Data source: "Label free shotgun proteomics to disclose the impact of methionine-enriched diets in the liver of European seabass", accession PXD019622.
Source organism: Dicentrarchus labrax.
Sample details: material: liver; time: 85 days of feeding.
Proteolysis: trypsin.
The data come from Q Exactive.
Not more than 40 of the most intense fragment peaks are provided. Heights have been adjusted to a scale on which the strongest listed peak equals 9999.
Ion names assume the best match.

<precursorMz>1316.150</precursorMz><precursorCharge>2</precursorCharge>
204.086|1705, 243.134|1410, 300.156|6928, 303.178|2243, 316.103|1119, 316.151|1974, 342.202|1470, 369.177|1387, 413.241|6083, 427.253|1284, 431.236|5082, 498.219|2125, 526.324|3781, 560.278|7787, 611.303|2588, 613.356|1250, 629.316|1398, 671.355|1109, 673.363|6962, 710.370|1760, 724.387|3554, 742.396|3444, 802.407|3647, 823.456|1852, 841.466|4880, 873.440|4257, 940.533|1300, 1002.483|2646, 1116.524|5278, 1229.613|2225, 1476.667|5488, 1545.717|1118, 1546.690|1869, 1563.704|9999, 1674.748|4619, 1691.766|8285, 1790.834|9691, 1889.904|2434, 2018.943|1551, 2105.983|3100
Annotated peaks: 303.178 y2; 431.236 y3; 560.278 y4; 673.363 y5; 802.407 y6; 873.440 y7; 1002.483 y8; 1116.524 y9; 1229.613 y10; 1476.667 y12; 1563.704 y13; 1691.766 y14; 1790.834 y15; 1889.904 y16; 2018.943 y17; 2105.983 y18; 300.156 b3; 413.241 b4; 526.324 b5; 613.356 b6; 742.396 b7; 841.466 b8; 940.533 b9; 1546.690 y13-NH3; 1674.748 y14-NH3; 724.387 b7-H2O; 823.456 b8-H2O; 243.134 int. EL; 316.151 int. SEV; 342.202 int. VEL
Top hit: AVELLSEVVQSC[Carbamidomethyl]SLNEAEIEQQR - 99%
Modified residues: carbamidomethylation on C12
Elemental formula: C109H183N31O42S